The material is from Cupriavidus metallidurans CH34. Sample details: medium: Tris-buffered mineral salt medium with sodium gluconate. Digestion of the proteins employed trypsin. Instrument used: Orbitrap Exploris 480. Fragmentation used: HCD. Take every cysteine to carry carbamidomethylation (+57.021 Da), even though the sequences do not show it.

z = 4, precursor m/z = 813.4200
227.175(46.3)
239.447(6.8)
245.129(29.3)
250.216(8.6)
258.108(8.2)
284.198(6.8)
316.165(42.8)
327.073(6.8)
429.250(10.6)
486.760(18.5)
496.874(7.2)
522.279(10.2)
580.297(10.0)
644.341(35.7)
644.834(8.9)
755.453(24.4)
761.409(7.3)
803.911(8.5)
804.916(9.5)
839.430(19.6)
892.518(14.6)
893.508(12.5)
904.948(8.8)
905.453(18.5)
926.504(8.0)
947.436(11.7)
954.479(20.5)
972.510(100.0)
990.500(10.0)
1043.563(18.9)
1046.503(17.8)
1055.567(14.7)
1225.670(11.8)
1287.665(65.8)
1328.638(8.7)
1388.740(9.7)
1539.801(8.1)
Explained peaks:
y7 755.45
y8 +H 892.52
y9 +Y 1055.57
y11 +AV 1225.67
y12 +Y 1388.74
y14++ +SM 803.91
y15++ +A 839.43
y16++ +M 904.95
y17++ +V 954.48
y28++ 1539.80
b9 947.44
b10 +V 1046.50
int LAV 284.20
y16++ isotope 905.45
Sequence: ATSNICTAQVLLAVMASMYAVYHGPQGLKR, 90%
Formula: C142H232N40O41S3; Precursor mass error: +1.5 ppm; Intensity explained: 28%; Precursor neutral mass: 3249.651 Da; Order not shown by the fragments: A1-T2, S3-Q9, L11-A13, S17-M18, A20-V21, G24-R30